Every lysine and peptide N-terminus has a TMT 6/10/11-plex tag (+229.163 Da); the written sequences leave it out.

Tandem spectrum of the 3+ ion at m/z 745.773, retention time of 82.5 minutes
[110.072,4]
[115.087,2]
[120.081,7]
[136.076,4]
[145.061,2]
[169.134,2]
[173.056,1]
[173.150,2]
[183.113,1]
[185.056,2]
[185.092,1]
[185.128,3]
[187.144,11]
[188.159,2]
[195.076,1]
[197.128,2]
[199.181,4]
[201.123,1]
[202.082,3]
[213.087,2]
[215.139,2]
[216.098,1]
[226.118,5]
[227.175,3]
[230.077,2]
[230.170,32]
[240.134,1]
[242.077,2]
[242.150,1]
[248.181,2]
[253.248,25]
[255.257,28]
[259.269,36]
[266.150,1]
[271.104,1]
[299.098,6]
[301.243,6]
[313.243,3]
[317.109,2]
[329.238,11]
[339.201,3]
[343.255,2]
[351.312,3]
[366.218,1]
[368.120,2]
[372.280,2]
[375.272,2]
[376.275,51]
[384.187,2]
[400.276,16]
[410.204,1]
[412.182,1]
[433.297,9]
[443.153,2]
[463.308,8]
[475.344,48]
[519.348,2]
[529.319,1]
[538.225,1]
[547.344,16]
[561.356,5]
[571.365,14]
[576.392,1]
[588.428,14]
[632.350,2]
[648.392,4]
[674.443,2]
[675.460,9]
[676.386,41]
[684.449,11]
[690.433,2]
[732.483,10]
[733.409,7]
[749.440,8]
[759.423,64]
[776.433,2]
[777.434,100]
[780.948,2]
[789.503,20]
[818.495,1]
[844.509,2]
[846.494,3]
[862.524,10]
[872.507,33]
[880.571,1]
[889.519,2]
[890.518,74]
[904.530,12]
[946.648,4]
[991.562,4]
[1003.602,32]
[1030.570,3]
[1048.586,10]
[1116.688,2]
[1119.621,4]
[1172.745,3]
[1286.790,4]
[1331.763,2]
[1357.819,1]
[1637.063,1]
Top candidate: VAFETIILAGSDGGSIVK, secure
Modifications: only the fixed ones | Chemical formula: C96[13C]8H173N21[15N]2O30 | Calculated mass: 2234.2928 Da | Measured neutral mass: 2234.297 Da
Ion assignments: 120.081 [F immonium]; 145.061 [int GS]; 173.056 [int DG]; 183.113 [int SI-H2O]; 185.128 [int LA]; 187.144 [int TI-CO]; 197.128 [int TI-H2O]; 199.181 [int II-CO]; 201.123 [int SI]; 202.082 [int GGS]; 215.139 [int TI]; 216.098 [int AGS]; 227.175 [int II]; 230.077 [int DGG]; 230.170 [tag ion]; 242.150 [int LAG]; 301.243 [a1]; 317.109 [int GSDG]; 329.238 [b1]; 372.280 [a2]; 376.275 [y1]; 400.276 [b2]; 475.344 [y2]; 519.348 [a3]; 547.344 [b3]; 588.428 [y3]; 648.392 [a4]; 675.460 [y4]; 676.386 [b4]; 732.483 [y5]; 749.440 [a5]; 759.423 [b5-H2O]; 777.434 [b5]; 789.503 [y6]; 862.524 [a6]; 872.507 [b6-H2O]; 890.518 [b6]; 904.530 [y7]; 991.562 [y8]; 1003.602 [b7]; 1030.570 [y9-H2O]; 1048.586 [y9]; 1116.688 [b8]; 1119.621 [y10]

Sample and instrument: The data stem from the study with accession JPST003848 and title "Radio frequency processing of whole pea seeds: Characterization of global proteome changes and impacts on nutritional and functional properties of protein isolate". Derived from Lathyrus oleraceus subsp. oleraceus. Experimental condition: material: seed protein isolate. The proteins had been digested by trypsin. Acquisition was done on Q Exactive.